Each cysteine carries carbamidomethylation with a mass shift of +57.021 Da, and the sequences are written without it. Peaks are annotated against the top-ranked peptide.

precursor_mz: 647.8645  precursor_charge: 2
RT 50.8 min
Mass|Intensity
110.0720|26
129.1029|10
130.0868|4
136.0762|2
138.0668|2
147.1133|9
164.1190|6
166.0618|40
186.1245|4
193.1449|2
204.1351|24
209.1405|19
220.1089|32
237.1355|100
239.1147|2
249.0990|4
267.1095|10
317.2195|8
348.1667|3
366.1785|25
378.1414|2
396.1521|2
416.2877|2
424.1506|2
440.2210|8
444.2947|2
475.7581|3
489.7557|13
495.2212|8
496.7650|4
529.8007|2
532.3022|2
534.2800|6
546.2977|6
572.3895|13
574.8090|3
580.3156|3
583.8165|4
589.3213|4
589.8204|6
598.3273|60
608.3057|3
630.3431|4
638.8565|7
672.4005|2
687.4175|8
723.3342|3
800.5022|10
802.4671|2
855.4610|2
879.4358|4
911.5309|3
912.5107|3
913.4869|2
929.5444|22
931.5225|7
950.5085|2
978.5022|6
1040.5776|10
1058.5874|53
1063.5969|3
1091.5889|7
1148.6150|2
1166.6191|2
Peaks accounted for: 110.0720 imm(H); 129.1029 y1-H2O; 130.0868 y1-NH3; 147.1133 y1; 186.1245 y2-H2O; 204.1351 y2; 209.1405 a2; 237.1355 b2; 239.1147 int. HE-CO; 249.0990 int. HE-H2O; 267.1095 int. HE; 317.2195 y3; 348.1667 b3-H2O; 366.1785 b3; 378.1414 int. HEE-H2O; 396.1521 int. HEE; 416.2877 y4; 440.2210 b7^2; 489.7557 b8^2; 495.2212 b4; 529.8007 y9^2; 546.2977 b9^2; 572.3895 y5; 574.8090 b10^2; 580.3156 a5; 589.3213 y10-H2O^2; 589.8204 y10-H2O^2 isotope; 598.3273 y10^2; 608.3057 b5; 638.8565 precursor-H2O^2; 687.4175 y6; 723.3342 b6; 800.5022 y7; 879.4358 b7; 911.5309 y8-H2O; 912.5107 y8-NH3; 929.5444 y8; 950.5085 a8; 978.5022 b8; 1040.5776 y9-H2O; 1058.5874 y9; 1063.5969 a9; 1091.5889 b9; 1148.6150 b10
Best candidate: VHEEIDRVIGK (high)
Mods: none; Chemical formula: C56H95N17O18; Theoretical neutral mass: 1293.7041 Da; Mass error: +8.0 ppm; Residues whose order the peaks leave open: none

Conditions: The sample material stems from Homo sapiens. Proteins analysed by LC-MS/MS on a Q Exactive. Conditions of this sample: method: Q Exactive, LC-MS/MS. Proteins were digested with trypsin. The technique used to fragment the peptides was HCD.